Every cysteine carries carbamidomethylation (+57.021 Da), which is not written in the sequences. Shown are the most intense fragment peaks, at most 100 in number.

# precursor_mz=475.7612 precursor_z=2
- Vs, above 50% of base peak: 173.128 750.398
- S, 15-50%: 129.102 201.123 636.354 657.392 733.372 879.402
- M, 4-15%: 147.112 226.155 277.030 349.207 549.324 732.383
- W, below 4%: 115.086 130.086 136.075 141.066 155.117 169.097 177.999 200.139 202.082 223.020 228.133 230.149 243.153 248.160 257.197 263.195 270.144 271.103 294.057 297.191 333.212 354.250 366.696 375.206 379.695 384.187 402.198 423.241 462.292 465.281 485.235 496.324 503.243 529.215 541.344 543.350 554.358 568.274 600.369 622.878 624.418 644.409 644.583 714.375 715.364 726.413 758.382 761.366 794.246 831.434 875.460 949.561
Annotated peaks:
- 750.398: y7+
- 173.128: a2+
- 636.354: y6+
- 201.123: b2+
- 733.372: y7-NH3+
- 549.324: y5+
- 732.383: b7+
- 384.187: b4-H2O+
- 202.082: SN internal
- 366.696: b7++
- 230.149: TK internal
- 715.364: b7-NH3+
- 503.243: b5+
- 485.235: b5-H2O+
- 402.198: b4+
- 714.375: b7-H2O+
Sequence: LSNSTKTSL, probability 99%
Modifications: none; Chemical formula: C39H71N11O16; Calculated mass: 949.5080 Da; Precursor mass error: -0.2 ppm; Bonds covered: 5 of 8; Order taken from the database: L1-S2, K6-T7, S8-L9

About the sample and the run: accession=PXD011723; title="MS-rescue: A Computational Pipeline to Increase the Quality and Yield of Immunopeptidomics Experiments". The sample material stems from Homo sapiens. Conditions of this sample: strain: Jurkat; material: cells; health: T-cell acute lymphoblastic leukemia; treatment: lysis with Triton X-100; dose: 0.113% (w/v); detergent concentration: high relative to critical micelle concentration; extract: HLA class I immunoprecipitation (W6/32); fraction: pooled odd fractions. Measurement was carried out with no protease digestion. The instrument in this experiment was Orbitrap Fusion Lumos.